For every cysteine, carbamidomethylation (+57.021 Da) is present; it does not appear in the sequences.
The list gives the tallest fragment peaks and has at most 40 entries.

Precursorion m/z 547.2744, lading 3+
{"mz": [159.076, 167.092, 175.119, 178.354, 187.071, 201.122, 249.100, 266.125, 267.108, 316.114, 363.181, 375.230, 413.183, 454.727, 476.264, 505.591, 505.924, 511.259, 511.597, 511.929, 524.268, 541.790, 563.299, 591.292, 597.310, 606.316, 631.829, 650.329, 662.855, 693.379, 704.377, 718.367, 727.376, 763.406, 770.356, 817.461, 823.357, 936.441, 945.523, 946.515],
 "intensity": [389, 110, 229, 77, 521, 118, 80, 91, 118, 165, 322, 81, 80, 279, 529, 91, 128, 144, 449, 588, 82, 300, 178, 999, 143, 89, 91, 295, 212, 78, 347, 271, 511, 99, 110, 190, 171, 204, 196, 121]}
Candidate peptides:
#1 GEEIEHQLIDIGMR (confidence 0.99)
Monoisotopic mass: 1638.8036 Da
Precursor error: -1.3 ppm
Bonds covered: 11 of 13
Observed mass: 1638.801 Da
Fragment ions: 159.076 a2; 175.119 y1; 187.071 b2; 249.100 internal-EH-H2O; 266.125 internal-HQ; 267.108 internal-EH; 316.114 b3; 363.181 y3; 476.264 y4; 541.790 y9++; 591.292 y5; 597.310 y10-H2O++; 606.316 y10++; 662.855 y11++; 704.377 y6; 718.367 y12-H2O++; 727.376 y12++; 817.461 y7; 823.357 b7; 936.441 b8; 945.523 y8

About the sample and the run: The biological material was derived from Arabidopsis thaliana. Protease for the digest: trypsin.